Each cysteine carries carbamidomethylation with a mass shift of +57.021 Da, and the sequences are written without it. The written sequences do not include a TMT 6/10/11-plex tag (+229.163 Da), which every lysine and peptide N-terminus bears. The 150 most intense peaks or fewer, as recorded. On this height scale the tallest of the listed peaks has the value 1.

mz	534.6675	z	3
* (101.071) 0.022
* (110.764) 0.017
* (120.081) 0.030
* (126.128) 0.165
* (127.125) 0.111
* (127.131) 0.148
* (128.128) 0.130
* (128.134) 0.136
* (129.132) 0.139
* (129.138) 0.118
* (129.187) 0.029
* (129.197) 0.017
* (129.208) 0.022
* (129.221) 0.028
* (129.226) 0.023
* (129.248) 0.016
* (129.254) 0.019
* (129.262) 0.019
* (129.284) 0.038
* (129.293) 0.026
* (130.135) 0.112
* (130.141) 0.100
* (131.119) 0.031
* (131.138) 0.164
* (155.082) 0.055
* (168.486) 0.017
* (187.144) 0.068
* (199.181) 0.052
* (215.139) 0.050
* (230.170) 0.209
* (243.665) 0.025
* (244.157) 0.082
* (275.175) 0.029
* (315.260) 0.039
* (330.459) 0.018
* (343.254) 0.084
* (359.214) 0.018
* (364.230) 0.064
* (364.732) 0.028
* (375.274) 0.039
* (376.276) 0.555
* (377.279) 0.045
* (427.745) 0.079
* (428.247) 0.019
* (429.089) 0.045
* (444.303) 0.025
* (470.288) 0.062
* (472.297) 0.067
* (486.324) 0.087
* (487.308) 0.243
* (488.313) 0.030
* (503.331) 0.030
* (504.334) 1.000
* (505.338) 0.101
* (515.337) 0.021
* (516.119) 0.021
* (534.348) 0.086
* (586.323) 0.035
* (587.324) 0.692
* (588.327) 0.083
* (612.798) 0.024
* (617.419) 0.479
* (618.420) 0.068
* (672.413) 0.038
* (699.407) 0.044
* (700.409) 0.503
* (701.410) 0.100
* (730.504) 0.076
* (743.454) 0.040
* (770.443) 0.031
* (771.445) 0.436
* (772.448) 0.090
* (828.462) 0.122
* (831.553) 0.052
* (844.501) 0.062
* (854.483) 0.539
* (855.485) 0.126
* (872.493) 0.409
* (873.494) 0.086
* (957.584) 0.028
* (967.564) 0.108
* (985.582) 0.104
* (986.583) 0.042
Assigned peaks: [(376.276, "y1 +K"), (504.334, "y2 +Q"), (617.419, "y3 +I"), (730.504, "y4 +L"), (831.553, "y5 +T"), (343.254, "b1 +L"), (472.297, "b2 +E"), (587.324, "b3 +D"), (700.409, "b4 +L"), (771.445, "b5 +A"), (872.493, "b6 +T"), (985.582, "b7 +L"), (486.324, "y2-H2O"), (487.308, "y2-NH3"), (244.157, "y2-NH3^2+"), (854.483, "b6-H2O"), (967.564, "b7-H2O"), (315.260, "a1"), (444.303, "a2"), (672.413, "a4"), (743.454, "a5"), (844.501, "a6"), (957.584, "a7"), (187.144, "internal TL-CO"), (215.139, "internal TL"), (101.071, "immonium Q"), (230.170, "whole tag"), (126.128, "tag reporter"), (127.125, "tag reporter"), (127.131, "tag reporter"), (128.128, "tag reporter"), (128.134, "tag reporter"), (129.132, "tag reporter"), (129.138, "tag reporter"), (130.135, "tag reporter"), (130.141, "tag reporter"), (131.138, "tag reporter"), (377.279, "y1 M+1"), (488.313, "y2-NH3 M+1"), (505.338, "y2 M+1"), (588.327, "b3 M+1"), (618.420, "y3 M+1"), (701.410, "b4 M+1"), (772.448, "b5 M+1"), (855.485, "b6-H2O M+1"), (873.494, "b6 M+1"), (986.583, "b7 M+1")]
Rank 1: LEDLATLIQK (0.99)
Modified residues: only the fixed ones
Molecular formula: C67[13C]8H130N14[15N]2O21
Calculated mass: 1600.9806 Da
Error: +0.1 ppm
Source protein: Unconventional myosin-Ib (Myo1b, Q05096)
Location: 704-713
Organism: Rattus norvegicus
Precursor neutral mass: 1600.981 Da

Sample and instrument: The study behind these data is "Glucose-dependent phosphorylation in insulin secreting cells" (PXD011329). Sample origin: Rattus norvegicus. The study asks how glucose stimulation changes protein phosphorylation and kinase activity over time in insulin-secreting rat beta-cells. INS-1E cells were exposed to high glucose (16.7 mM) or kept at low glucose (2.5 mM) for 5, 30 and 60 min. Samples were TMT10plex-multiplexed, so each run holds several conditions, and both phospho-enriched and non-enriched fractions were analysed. Conditions of this sample: strain: INS-1E; material: cell lysate; medium: Krebs-Ringer bicarbonate HEPES buffer; multiplexed conditions: high glucose 16.7 mM and low glucose 2.5 mM at 5, 30 and 60 min. Peptides were generated by digestion with trypsin. The spectra were recorded on LTQ Orbitrap Elite.